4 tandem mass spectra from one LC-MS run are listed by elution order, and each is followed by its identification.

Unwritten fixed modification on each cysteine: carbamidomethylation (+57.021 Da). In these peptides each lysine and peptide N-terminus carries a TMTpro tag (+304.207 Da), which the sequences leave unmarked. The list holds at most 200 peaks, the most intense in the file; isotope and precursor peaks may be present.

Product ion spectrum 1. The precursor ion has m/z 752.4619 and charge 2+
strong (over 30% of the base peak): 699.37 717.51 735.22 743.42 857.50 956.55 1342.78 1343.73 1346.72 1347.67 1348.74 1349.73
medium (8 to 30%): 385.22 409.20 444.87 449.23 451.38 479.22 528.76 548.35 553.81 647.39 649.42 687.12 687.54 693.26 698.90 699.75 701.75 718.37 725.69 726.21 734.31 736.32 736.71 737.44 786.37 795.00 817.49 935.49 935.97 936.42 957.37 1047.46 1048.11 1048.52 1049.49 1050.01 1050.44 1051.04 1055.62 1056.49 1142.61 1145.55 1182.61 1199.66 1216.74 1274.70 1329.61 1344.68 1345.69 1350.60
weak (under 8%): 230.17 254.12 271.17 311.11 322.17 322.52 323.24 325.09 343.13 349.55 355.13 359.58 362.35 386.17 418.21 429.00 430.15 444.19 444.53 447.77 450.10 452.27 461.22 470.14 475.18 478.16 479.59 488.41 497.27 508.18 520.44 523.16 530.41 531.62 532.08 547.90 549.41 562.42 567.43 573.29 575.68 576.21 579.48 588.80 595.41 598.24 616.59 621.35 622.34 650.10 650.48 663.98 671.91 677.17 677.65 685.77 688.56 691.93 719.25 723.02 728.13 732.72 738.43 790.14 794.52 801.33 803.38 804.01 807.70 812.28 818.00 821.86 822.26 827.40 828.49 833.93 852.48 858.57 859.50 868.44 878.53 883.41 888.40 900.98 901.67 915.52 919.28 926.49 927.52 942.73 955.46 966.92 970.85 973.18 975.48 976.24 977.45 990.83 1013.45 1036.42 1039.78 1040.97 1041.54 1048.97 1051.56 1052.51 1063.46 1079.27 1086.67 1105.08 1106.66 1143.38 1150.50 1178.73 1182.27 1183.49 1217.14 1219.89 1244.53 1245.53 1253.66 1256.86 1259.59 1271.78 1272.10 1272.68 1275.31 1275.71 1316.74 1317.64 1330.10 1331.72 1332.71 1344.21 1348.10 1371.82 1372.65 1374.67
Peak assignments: 430.15 = y4, 687.54 = y7, 786.37 = y8, 857.50 = y9, 956.55 = y10, 1055.62 = y11, 1142.61 = y12, 362.35 = b1, 449.23 = b2, 548.35 = b3, 647.39 = b4, 817.49 = b6, 975.48 = b8, 1145.55 = b10, 1216.74 = b11, 1329.61 = b12, 743.42 = parent-H2O++, 450.10 = b2 isotope, 549.41 = b3 isotope, 858.57 = y9 isotope, 957.37 = y10 isotope
Peptide matches:
#1 GSVVAVASVAALR, probability 0.99
Chemical formula: C60[13C]7H119N17[15N]2O19
Monoisotopic mass: 1502.9105 Da
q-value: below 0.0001
Neutral mass: 1502.909 Da

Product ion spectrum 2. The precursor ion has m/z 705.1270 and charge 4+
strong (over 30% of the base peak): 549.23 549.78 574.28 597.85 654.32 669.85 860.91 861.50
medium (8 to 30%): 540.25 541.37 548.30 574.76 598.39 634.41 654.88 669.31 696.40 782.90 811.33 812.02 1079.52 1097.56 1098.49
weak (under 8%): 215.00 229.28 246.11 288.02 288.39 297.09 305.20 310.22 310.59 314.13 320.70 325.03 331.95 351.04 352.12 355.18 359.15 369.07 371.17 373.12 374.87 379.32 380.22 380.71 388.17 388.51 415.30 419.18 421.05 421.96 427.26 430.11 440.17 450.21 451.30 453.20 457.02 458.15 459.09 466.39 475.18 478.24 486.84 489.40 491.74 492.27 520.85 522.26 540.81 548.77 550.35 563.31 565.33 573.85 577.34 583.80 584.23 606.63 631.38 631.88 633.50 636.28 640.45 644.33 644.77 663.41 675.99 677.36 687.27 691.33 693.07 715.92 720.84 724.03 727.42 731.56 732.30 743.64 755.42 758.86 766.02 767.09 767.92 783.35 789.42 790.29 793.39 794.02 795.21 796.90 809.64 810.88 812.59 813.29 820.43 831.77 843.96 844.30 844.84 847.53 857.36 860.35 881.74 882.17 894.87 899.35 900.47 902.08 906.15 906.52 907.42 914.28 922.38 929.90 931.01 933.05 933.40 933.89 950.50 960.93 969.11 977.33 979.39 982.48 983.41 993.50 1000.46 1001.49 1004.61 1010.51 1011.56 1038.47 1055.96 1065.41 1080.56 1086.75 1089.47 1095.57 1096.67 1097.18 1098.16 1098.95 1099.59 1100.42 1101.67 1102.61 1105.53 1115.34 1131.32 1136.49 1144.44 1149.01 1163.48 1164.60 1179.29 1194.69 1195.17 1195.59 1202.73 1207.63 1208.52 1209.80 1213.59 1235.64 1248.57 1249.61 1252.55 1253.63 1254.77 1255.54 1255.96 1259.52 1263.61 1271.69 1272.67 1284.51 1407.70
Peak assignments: 640.45 = y6, 755.42 = y7, 812.59 = y8, 899.35 = y9, 1097.56 = y11, 549.23 = y11++, 677.36 = b4, 1271.69 = b9, 782.90 = b12++, 811.33 = b13++, 860.91 = b14++, 1194.69 = b21++, 1079.52 = y11-H2O, 1095.57 = b7-H2O, 548.30 = b7-H2O++, 900.47 = y9 isotope, 1080.56 = y11-H2O isotope, 1096.67 = b7-H2O isotope, 1272.67 = b9 isotope
Peptide matches:
#1 DGEAHWLGTPPVGVPTSGDPLAALR, probability 0.99
Chemical formula: C120[13C]7H198N32[15N]2O38
Monoisotopic mass: 2816.4782 Da
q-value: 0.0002
Neutral mass: 2816.479 Da

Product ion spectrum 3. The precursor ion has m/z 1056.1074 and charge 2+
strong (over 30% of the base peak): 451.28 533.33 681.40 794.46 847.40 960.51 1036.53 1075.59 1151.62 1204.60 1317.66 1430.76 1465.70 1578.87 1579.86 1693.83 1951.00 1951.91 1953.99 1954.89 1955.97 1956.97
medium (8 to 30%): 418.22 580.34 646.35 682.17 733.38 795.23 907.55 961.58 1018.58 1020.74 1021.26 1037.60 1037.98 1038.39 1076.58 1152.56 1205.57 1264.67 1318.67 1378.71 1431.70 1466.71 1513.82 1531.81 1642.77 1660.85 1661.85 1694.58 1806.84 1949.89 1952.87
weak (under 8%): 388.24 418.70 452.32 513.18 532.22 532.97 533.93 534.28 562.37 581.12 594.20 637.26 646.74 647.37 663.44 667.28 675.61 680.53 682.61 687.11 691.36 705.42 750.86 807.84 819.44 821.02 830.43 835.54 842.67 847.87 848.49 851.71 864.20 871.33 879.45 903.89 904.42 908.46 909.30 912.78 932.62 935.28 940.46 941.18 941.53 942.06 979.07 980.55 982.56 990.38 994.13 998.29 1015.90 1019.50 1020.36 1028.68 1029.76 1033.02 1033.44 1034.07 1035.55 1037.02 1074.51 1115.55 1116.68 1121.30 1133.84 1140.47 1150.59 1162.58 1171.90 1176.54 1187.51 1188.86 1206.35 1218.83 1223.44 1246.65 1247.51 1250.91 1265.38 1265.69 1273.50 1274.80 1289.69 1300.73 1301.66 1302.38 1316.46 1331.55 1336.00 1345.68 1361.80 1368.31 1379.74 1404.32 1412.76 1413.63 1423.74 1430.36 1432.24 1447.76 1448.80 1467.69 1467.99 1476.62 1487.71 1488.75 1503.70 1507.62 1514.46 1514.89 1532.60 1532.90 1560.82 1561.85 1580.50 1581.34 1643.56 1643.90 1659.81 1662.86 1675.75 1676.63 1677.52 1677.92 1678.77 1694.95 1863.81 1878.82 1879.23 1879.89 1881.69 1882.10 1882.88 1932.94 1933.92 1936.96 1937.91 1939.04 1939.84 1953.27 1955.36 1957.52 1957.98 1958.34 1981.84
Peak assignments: 451.28 = y1, 580.34 = y2, 681.40 = y3, 794.46 = y4, 907.55 = y5, 1036.53 = y6, 1151.62 = y7, 1264.67 = y8, 1378.71 = y9, 1465.70 = y10, 1578.87 = y11, 1693.83 = y12, 418.22 = b1, 533.33 = b2, 646.35 = b3, 733.38 = b4, 960.51 = b6, 1075.59 = b7, 1204.60 = b8, 1317.66 = b9, 1430.76 = b10, 1531.81 = b11, 1660.85 = b12, 1018.58 = y6-H2O, 1246.65 = y8-H2O, 1447.76 = y10-H2O, 1560.82 = y11-H2O, 1561.85 = y11-NH3, 830.43 = b5-NH3, 1300.73 = b9-NH3, 1412.76 = b10-H2O, 1513.82 = b11-H2O, 1642.77 = b12-H2O, 705.42 = a4, 819.44 = a5, 847.40 = b5 or y12++, 452.32 = y1 isotope, 908.46 = y5 isotope, 961.58 = b6 isotope, 1076.58 = b7 isotope, 1152.56 = y7 isotope, 1205.57 = b8 isotope, 1301.66 = b9-NH3 isotope, 1318.67 = b9 isotope, 1379.74 = y9 isotope, 1413.63 = b10-H2O isotope, 1431.70 = b10 isotope, 1466.71 = y10 isotope, 1579.86 = y11 isotope, 1661.85 = b12 isotope
Peptide matches:
#1 LDLSNIDEIITEK, probability 0.99
Chemical formula: C81[13C]14H161N17[15N]4O31
Monoisotopic mass: 2110.2018 Da
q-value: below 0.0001
Neutral mass: 2110.200 Da

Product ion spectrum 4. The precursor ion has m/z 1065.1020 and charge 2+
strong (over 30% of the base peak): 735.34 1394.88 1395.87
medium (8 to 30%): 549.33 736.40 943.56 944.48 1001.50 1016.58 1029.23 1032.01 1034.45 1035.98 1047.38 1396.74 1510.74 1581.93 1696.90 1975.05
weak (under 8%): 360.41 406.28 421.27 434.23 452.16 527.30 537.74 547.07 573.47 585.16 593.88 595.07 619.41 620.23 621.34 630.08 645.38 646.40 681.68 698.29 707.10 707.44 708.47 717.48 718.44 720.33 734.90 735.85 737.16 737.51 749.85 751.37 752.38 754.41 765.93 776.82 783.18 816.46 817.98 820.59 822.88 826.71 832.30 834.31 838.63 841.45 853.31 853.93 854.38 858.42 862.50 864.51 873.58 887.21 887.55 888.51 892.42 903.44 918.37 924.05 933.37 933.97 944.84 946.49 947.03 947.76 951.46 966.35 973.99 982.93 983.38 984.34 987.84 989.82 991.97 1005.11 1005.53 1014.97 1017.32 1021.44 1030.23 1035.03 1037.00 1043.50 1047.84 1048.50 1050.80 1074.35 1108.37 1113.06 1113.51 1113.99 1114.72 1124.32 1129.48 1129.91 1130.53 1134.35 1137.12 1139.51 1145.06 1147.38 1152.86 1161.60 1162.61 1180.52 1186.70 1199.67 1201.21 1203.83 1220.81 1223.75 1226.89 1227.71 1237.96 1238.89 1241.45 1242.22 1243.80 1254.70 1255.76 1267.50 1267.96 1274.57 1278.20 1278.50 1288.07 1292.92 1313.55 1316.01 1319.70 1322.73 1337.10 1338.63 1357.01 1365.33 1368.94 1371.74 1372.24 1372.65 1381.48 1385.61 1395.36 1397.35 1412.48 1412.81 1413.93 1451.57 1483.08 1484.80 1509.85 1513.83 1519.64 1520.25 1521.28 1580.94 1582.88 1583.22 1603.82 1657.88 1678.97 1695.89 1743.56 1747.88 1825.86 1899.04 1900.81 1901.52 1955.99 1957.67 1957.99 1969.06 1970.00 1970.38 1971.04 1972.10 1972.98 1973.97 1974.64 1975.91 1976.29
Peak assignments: 646.40 = y5, 717.48 = y6, 816.46 = y7, 887.55 = y8, 1226.89 = y11, 1394.88 = y13, 1580.94 = y15, 1695.89 = y16, 434.23 = b1, 549.33 = b2, 735.34 = b4, 903.44 = b6, 1016.58 = b7, 1412.81 = b11, 1227.71 = y11 isotope, 1413.93 = b11 isotope
Peptide matches:
#1 EDADPALLLAVAVCVIR, probability 0.99
Chemical formula: C88[13C]7H162N22[15N]2O28S
Monoisotopic mass: 2128.1887 Da
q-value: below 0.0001
Neutral mass: 2128.189 Da

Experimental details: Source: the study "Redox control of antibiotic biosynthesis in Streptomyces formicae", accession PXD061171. Sampled organism(s): Streptomyces formicae. Recorded for this sample: material: whole-cell biomass; medium: SFM agar; time: 5 days growth. Peptides were generated by digestion with trypsin. The fragmentation method was CID, and the measurements were made on Orbitrap Eclipse. Low-resolution MS/MS; allow 0.5 m/z on fragment masses.